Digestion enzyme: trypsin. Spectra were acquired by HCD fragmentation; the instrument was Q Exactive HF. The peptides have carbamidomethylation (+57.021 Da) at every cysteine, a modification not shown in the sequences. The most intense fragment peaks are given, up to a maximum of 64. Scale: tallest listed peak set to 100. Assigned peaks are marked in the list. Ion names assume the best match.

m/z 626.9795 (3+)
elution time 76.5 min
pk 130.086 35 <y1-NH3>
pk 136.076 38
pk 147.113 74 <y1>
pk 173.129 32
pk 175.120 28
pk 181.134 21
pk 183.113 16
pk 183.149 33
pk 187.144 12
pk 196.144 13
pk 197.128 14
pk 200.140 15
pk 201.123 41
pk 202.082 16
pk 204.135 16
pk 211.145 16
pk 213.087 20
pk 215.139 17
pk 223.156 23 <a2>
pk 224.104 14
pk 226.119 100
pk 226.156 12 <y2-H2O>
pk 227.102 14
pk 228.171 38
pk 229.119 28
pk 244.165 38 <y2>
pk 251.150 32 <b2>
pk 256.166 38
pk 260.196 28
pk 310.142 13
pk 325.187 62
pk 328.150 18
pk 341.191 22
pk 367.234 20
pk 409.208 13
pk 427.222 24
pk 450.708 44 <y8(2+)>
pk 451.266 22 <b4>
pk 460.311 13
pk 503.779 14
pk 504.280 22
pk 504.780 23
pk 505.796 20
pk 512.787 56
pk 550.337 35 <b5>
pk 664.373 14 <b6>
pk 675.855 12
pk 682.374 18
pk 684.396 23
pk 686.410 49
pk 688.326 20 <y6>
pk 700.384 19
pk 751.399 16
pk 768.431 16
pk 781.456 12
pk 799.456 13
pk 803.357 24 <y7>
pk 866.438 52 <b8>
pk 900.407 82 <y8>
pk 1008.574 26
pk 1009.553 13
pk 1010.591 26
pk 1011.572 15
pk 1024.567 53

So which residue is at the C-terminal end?
Lysine (K).

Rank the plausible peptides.
HISLVNSDIPDNESNPK (0.99)